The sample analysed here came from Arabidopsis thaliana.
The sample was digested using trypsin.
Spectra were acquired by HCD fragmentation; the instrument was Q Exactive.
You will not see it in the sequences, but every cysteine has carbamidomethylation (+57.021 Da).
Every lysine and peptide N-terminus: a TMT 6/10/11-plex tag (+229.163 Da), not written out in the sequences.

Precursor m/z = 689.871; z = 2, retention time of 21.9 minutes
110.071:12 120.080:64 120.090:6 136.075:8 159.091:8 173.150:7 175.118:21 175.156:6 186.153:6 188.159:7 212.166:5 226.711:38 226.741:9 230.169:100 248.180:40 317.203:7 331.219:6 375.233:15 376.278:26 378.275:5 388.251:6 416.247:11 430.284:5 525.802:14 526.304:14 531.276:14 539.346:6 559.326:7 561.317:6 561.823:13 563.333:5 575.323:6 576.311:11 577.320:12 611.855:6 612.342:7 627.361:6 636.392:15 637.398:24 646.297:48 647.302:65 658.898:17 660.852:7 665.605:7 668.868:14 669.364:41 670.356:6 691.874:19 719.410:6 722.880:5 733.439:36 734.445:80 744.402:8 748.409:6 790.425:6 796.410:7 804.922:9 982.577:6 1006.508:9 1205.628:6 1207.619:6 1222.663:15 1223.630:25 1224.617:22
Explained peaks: 376.278 y1 +K, 539.346 y2 +Y, 636.392 y3 +P, 733.439 y4 +P, 416.247 b1 +W, 531.276 b2 +D, 646.297 b3 +D, 388.251 a1, 136.075 Y immonium, 159.091 W immonium, 230.169 cleaved tag
Top candidate: WDDPPYK (confidence 0.99)
Mods: only the fixed ones | Molecular formula: C60[13C]8H97N11[15N]2O17 | Intensity explained: 26% | Cleavages seen: 6 of 6 | Residues whose order the peaks leave open: none